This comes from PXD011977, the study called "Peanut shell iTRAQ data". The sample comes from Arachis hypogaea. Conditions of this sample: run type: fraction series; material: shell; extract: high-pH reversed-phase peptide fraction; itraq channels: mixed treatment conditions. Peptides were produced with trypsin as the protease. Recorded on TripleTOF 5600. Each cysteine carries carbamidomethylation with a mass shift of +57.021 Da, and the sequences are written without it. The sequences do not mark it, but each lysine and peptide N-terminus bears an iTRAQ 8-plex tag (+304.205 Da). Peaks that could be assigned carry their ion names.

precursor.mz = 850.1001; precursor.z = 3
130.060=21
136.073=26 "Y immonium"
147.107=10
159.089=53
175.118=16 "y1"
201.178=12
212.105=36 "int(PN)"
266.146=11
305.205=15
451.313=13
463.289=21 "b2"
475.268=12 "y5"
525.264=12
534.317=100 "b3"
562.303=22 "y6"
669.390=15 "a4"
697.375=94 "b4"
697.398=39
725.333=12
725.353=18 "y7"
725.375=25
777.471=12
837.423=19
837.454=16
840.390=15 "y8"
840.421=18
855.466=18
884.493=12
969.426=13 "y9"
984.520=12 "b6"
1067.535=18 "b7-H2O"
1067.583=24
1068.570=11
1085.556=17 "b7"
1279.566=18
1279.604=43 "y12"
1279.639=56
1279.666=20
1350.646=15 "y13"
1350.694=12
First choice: SAAYWTTLAPNVEDYSGTAAR, 99%
Mass error: +9.3 ppm | Backbone bonds with an ion: 13 of 20 | Protein: Senescence domain-containing protein (Ahy_Scaffold1g107119, A0A444WUM3) | Taxon: Arachis hypogaea | Precursor neutral mass: 2547.278 Da | Stretches of unproven order: S1-A2, W5-T6, P10-V12, G17-A20